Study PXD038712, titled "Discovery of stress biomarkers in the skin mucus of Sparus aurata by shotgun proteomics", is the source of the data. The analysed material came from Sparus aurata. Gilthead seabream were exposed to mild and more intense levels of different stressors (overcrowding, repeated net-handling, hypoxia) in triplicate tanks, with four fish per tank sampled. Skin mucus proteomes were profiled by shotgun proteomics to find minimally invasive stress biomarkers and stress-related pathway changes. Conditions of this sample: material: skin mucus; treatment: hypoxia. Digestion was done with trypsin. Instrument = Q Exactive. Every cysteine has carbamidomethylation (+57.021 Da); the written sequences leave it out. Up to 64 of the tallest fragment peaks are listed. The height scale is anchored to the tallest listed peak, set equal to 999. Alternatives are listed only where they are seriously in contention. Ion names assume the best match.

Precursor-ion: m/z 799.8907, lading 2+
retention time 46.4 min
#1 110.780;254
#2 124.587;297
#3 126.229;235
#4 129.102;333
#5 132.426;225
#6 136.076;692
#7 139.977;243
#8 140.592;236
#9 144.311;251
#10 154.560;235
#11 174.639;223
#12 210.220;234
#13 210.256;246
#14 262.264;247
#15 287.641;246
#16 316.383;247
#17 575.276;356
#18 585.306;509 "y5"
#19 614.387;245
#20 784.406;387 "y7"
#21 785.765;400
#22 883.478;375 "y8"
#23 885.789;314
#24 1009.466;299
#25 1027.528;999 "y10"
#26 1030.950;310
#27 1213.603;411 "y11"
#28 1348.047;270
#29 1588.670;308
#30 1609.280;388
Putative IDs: {"AGEQWGSVQAPQANR": "strong, 90%"}
PTMs: none | Elemental formula: C67H103N23O23 | Precursor error: +4.5 ppm | Cleavages seen: 5 of 14 | Protein: ADP-dependent glucokinase (ADPGK, A0A671WY91) | Protein positions: 213-227 | Observed mass: 1597.767 Da